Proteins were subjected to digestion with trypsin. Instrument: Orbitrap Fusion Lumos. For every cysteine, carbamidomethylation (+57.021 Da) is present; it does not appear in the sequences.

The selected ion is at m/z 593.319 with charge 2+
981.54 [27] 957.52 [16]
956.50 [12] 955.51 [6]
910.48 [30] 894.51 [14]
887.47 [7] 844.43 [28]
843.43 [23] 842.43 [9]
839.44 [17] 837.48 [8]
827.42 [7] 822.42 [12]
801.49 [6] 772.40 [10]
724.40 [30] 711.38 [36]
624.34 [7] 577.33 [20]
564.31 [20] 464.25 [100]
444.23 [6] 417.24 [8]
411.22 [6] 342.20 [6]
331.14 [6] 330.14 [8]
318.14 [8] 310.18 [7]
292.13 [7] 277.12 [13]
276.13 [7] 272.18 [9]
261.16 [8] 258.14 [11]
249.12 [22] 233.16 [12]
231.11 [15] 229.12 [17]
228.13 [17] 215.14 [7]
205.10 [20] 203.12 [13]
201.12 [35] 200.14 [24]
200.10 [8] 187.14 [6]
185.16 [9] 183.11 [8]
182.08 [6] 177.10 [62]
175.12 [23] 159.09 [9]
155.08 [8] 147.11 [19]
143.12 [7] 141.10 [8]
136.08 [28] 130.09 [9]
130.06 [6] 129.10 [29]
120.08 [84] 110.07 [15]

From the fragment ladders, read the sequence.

Precursor m/z 593.319, charge 2+, neutral mass 1184.623 Da.

Starting from water plus a proton (19.018), the y series reads from the C-terminus:
y1 147.11: +128.09 = K
y2 310.18: +163.07 = Y
y4 464.25: +154.07 = a gap consistent with G + P
y5 577.33: +113.08 = L/I
y6 724.40: +147.07 = F
y7 837.48: +113.08 = L/I
y8 894.51: +57.03 = G
y9 981.54: +87.03 = S
From the end of the y ladder to the whole peptide (MH+): 204.09 = a gap consistent with F + G

From the N-terminus, the b series, with one proton (1.007) as its origin:
b2 205.10: +204.09 = a gap consistent with F + G
b3 292.13: +87.03 = S

These steps get as far as {204.09}SGLFL{154.07}YK, leaving the gaps open. Any L could be I.

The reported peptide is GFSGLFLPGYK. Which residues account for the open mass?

Gap 204.09 -> GF (204.090)
Gap 154.07 -> PG (154.074)
The whole peptide comes to 1184.623 Da, against 1184.623 measured.

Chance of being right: 99%
Annotated peaks: 147.11 [y1]; 310.18 [y2]; 464.25 [y4]; 577.33 [y5]; 724.40 [y6]; 837.48 [y7]; 894.51 [y8]; 981.54 [y9]; 205.10 [b2]; 292.13 [b3]; 129.10 [y1-H2O]; 130.09 [y1-NH3]; 331.14 [b4-H2O]; 177.10 [a2]; 155.08 [internal PG]; 233.16 [internal LF-CO]; 258.14 [internal SGL]; 261.16 [internal LF]; 318.14 [internal PGY]; 120.08 [immonium F]; 136.08 [immonium Y]